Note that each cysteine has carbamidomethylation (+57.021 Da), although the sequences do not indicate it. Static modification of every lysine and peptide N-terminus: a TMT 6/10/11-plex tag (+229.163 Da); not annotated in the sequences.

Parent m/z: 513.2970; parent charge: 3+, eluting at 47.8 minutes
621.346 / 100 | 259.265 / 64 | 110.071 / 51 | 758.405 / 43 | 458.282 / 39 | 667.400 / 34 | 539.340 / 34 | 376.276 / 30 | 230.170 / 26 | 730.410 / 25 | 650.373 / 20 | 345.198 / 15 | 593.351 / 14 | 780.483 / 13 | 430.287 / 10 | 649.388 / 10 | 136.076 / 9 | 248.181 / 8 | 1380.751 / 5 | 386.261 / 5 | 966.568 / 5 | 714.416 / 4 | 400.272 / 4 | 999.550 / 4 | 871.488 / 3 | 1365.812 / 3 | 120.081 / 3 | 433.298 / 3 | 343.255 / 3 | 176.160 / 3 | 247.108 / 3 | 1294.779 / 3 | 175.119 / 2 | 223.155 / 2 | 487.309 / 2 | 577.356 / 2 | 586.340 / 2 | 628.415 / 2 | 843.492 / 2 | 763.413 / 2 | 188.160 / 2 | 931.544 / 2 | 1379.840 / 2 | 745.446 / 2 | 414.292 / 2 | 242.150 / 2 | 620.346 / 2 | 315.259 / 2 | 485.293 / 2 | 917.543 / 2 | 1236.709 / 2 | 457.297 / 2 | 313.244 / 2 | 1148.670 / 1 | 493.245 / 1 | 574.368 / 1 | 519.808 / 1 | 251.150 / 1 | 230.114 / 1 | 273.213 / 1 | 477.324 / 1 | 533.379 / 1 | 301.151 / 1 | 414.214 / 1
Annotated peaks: 376.276: y1 +K | 539.340: y2 +Y | 667.400: y3 +Q | 780.483: y4 +I | 917.543: y5 +H | 345.198: b1 +D | 458.282: b2 +I | 621.346: b3 +Y | 758.405: b4 +H | 871.488: b5 +I | 999.550: b6 +Q | 649.388: y3-H2O | 650.373: y3-NH3 | 430.287: a2 | 593.351: a3 | 730.410: a4 | 843.492: a5 | 223.155: int(HI-CO) | 242.150: int(IQ) | 251.150: int(HI) | 414.214: int(IYH) | 110.071: imm(H) | 136.076: imm(Y) | 230.170: whole tag
Ranking:
1. DIYHIQYK (prob. 0.99)
Modifications: only the fixed ones
Monoisotopic mass: 1536.8706 Da
Mass error: -0.9 ppm
Residues the ladder does not order: none

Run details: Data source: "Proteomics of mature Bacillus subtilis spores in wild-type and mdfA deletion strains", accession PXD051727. The sample is from Bacillus subtilis PY79. Experimental condition: strain: PY79; material: mature spores; extract: high pH reversed-phase peptide fraction; fraction: 5. Protein digestion was performed with trypsin. Spectra were acquired on Orbitrap Fusion.